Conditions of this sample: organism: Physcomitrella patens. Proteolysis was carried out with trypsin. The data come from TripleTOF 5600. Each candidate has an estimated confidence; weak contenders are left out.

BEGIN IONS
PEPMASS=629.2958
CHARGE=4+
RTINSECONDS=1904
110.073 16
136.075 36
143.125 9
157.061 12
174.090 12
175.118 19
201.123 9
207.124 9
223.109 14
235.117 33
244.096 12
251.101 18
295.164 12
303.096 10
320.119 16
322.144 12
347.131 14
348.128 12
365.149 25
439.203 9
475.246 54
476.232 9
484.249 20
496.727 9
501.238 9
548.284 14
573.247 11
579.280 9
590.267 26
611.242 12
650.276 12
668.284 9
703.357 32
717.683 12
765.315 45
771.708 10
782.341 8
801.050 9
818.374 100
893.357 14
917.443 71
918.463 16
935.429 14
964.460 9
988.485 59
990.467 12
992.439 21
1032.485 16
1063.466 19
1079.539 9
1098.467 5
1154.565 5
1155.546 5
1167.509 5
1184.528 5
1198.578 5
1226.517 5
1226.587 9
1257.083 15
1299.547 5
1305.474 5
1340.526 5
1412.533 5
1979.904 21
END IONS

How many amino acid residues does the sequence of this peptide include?
Number of residues: 22.

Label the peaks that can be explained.
175.118 y1, 475.246 y3, 590.267 y4, 703.357 y5, 818.374 y6, 917.443 y7, 988.485 y8, 1979.904 y17, 990.467 y17++, 771.708 y20+++, 365.149 b3, 1184.528 b11, 1299.547 b12, 650.276 b12++, 573.247 y4-NH3, 1198.578 y10-NH3, 347.131 b3-H2O, 1167.509 b11-NH3, 174.090 a2, 207.124 int PH-CO, 223.109 int SY-CO, 235.117 int PH, 251.101 int SY, 110.073 immonium H, 136.075 immonium Y

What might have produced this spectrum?
1. NSYAVPHSEQADQVAVDIDYHR (0.99)

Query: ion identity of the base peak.
At m/z 818.374: y6, corresponding to the last 6 residues (DIDYHR), charge 1+.

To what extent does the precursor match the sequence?
The calculated m/z comes out at 629.2966, for an error of -1.2 ppm.

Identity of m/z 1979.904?
The signal at m/z 1979.904 is annotated y17: the last 17 residues (PHSEQADQVAVDIDYHR), charge 1+.